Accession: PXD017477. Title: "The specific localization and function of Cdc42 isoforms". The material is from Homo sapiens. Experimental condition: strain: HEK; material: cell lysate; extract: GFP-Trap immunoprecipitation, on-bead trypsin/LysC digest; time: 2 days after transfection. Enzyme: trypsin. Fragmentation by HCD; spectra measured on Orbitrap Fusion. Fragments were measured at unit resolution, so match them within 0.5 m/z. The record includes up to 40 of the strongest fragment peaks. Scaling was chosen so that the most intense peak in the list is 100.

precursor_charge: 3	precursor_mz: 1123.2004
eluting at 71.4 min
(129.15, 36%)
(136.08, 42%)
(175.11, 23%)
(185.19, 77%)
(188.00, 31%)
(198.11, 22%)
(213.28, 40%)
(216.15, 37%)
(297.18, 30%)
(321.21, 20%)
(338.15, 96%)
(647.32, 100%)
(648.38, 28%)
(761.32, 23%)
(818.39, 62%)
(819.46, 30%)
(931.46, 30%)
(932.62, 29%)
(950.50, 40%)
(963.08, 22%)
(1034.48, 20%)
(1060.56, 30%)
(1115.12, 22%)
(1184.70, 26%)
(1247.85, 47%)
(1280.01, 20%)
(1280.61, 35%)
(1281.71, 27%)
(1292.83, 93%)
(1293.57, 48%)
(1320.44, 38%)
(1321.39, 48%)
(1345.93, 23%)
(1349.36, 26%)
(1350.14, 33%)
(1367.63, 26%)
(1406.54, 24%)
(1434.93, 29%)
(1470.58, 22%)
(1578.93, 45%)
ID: LVTDQNISENWRVDSAATSGYEIGNPPDYR (prob. 99%)
Calculated mass: 3366.5753 Da | Explained intensity: 63% | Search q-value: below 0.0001 | Protein match: Low molecular weight phosphotyrosine protein phosphatase (ACP1, P24666) | Organism: Homo sapiens
Annotation:
  647.32 y5+
  338.15 y2+
  1292.83 y23++
  185.19 a2+
  818.39 y7+
  136.08 Imm-Y
  213.28 b2+
  950.50 b17++
  1280.61 y11+
  931.46 y8+
  1060.56 y9+
  819.46 y7+ isotope
  648.38 y5+ isotope
  1281.71 y11+ isotope
  1349.36 y24++
  1367.63 y12+
  1184.70 y21++
  1406.54 y25++
  175.11 y1+
  761.32 y6+
  1470.58 y26++
  1034.48 y19++
  321.21 y2-NH3+